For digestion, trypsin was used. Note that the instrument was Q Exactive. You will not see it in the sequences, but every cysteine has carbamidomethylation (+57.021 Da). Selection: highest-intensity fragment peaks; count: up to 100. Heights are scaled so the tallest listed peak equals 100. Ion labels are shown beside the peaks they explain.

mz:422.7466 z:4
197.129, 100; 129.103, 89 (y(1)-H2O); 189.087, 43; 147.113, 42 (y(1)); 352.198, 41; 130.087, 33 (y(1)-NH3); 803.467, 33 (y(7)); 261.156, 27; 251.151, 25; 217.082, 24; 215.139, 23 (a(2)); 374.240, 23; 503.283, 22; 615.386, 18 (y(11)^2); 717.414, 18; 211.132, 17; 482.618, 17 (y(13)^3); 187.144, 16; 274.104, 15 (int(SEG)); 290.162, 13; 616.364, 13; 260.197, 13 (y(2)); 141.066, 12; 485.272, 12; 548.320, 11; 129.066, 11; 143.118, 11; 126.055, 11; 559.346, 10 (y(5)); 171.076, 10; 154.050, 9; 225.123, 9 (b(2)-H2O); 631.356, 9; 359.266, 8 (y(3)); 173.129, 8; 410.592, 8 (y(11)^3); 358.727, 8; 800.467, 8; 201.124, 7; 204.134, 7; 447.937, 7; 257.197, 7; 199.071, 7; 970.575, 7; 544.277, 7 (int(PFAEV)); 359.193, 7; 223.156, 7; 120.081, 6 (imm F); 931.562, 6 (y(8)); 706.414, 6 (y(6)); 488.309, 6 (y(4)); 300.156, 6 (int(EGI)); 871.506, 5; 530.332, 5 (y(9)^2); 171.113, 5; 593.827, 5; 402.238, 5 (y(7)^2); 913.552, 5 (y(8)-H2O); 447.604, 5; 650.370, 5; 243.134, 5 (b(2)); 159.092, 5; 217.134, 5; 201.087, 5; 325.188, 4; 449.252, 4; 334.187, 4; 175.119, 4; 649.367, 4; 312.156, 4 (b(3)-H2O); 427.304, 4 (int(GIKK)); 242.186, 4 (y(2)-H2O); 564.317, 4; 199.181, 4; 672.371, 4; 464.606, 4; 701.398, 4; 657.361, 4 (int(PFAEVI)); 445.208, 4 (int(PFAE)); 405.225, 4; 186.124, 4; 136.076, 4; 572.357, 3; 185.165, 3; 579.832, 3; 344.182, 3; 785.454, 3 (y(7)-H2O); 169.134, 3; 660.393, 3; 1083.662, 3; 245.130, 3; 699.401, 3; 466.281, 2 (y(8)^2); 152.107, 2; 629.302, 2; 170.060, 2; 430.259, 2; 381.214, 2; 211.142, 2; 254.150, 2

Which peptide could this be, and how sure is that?
* ELSEGIKKPFAEVIK: near certain
Another precursor seems to contribute: HLTPVTLELGGK, 3+, precursor 422.25. Ions: y(2) 204.134 | b(2) 251.151 | y(3) 261.156 | b(3) 352.198 | y(4) 374.240 | b(4) 449.252 | y(5) 503.283 | b(5) 548.320 | y(6) 616.364 | b(6) 649.367 | y(7) 717.414